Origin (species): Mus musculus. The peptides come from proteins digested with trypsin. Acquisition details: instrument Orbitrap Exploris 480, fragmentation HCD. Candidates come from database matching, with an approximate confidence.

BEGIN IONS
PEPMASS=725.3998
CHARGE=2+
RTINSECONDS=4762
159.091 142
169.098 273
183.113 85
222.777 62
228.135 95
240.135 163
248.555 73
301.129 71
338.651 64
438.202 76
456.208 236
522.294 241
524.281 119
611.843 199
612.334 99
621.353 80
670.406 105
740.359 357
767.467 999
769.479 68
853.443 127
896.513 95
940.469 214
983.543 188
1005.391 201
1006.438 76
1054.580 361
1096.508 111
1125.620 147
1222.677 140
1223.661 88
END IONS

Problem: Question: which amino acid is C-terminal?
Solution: Lysine (K).

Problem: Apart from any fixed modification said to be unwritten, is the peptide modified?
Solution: No, none.

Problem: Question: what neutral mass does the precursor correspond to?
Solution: 1448.785 Da, found by subtracting 1.00728 from the m/z and multiplying the difference by 2.

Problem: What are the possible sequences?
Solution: GAVPAASEPPVLDVK 0.99

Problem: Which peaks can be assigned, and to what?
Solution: 767.467 is y7 | 1054.580 is y10 | 169.098 is internal-PA | 522.294 is internal-PPVLD | 456.208 is internal-PAASE | 611.843 is y12 2+ | 983.543 is y9 | 240.135 is internal-PAA | 1125.620 is y11 | 1222.677 is y12 | 670.406 is y6 | 228.135 is b3 | 896.513 is y8